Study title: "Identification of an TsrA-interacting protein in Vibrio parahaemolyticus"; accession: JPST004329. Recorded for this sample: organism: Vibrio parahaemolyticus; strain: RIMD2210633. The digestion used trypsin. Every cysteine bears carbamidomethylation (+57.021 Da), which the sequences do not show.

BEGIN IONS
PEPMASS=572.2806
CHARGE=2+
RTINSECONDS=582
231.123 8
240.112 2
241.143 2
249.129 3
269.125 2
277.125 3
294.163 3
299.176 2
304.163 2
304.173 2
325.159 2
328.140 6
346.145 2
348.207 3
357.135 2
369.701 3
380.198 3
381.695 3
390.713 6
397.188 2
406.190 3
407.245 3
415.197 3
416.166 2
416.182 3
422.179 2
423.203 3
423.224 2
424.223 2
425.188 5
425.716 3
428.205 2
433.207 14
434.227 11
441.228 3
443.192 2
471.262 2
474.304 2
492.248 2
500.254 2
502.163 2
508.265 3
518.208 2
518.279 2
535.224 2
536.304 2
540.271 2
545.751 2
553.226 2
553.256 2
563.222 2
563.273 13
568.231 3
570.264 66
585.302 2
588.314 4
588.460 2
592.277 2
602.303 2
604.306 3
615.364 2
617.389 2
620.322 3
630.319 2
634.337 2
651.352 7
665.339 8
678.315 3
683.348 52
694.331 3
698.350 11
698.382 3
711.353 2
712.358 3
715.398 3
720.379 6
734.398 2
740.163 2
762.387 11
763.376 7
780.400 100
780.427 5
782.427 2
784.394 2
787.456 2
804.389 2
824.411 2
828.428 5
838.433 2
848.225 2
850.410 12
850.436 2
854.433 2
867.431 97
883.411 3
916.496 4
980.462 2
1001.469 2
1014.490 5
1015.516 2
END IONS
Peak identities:
- 277.125: y4-NH3²⁺
- 304.163: y2
- 346.145: b3-H2O
- 348.207: internal PLH
- 381.695: y6-H2O²⁺
- 415.197: y3-H2O
- 416.182: y3-NH3
- 433.207: y3
- 434.227: y7²⁺
- 443.192: b4-H2O
- 563.273: parent-H2O²⁺
- 570.264: y4
- 665.339: y5-H2O
- 683.348: y5
- 711.353: b6
- 762.387: y6-H2O
- 763.376: y6-NH3
- 780.400: y6
- 850.410: y7-NH3
- 867.431: y7
- 1014.490: y8
Rank 1: EFSPLHERE
Confidence: confident
PTMs: none
Monoisotopic mass: 1142.5356 Da
Matched intensity: 66%
Observed mass: 1142.547 Da
Stretches of unproven order: R8-E9